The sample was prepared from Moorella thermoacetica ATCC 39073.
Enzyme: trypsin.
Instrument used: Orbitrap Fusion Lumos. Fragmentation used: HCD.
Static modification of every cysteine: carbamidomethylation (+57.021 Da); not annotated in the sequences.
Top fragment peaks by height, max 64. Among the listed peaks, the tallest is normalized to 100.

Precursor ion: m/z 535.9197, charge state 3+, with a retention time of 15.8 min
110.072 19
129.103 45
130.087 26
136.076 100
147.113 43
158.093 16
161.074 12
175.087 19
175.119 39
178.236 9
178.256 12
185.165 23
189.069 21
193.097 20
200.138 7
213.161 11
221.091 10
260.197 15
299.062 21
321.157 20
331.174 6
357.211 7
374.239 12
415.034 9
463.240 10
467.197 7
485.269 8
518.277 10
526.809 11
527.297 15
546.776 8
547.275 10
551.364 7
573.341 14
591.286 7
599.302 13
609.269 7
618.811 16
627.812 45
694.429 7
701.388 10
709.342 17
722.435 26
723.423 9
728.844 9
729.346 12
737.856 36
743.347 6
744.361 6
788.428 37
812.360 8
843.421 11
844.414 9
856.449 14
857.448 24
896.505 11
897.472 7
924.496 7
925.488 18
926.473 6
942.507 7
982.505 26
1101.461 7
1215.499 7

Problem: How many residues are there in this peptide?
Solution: The peptide has 15 residues.

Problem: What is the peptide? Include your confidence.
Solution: MGYGSQGHSQAQNLK (prob. 99%)

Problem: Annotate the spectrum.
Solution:
136.076 → immonium Y
627.812 → y12²⁺
129.103 → y1-H2O
147.113 → y1
788.428 → y7
737.856 → y14²⁺
982.505 → y9
130.087 → y1-NH3
189.069 → b2
193.097 → internal GY-CO
110.072 → immonium H
925.488 → y8
709.342 → y13²⁺
618.811 → y12-H2O²⁺
260.197 → y2
573.341 → y5
599.302 → y11²⁺
374.239 → y3
729.346 → y14-NH3²⁺
161.074 → a2
547.275 → y10-NH3²⁺
463.240 → y8²⁺
701.388 → y6
221.091 → internal GY
728.844 → y14-H2O²⁺
546.776 → y10-H2O²⁺
485.269 → y4-NH3
1215.499 → b12-NH3
357.211 → y3-NH3